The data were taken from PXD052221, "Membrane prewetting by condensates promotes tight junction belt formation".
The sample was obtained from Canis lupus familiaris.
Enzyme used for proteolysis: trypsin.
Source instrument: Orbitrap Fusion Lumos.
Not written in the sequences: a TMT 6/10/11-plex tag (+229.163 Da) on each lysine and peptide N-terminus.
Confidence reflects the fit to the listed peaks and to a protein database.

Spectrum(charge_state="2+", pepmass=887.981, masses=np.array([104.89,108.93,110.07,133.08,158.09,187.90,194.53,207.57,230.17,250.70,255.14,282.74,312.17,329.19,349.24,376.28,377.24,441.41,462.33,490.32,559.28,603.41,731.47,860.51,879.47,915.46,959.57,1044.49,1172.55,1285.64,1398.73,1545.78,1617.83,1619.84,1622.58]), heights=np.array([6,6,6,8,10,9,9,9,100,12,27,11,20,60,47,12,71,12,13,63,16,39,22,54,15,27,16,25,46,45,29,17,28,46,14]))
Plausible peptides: {"FLLQEVQETEGPR": 0.99}
Calculated mass: 1773.9464 Da; Explained intensity: 78%; Bonds covered: 8 of 12; From protein: Zinc finger CCCH-type containing, antiviral 1 like (ZC3HAV1L, A0A8P0TKL7); Taxon: Canis lupus; Order not shown by the fragments: Q7-E8, T9-E10, G11-R13
Peak annotations: 230.17 cleaved tag, 377.24 b1, 490.32 b2, 329.19 y3, 860.51 b5, 349.24 a1, 1172.55 y10, 1285.64 y11, 603.41 b3, 1398.73 y12, 255.14 y2-NH3, 915.46 y8, 1044.49 y9, 731.47 b4, 312.17 y3-NH3, 559.28 y5, 959.57 b6, 879.47 precursor-NH3++, 462.33 a2, 158.09 y1-NH3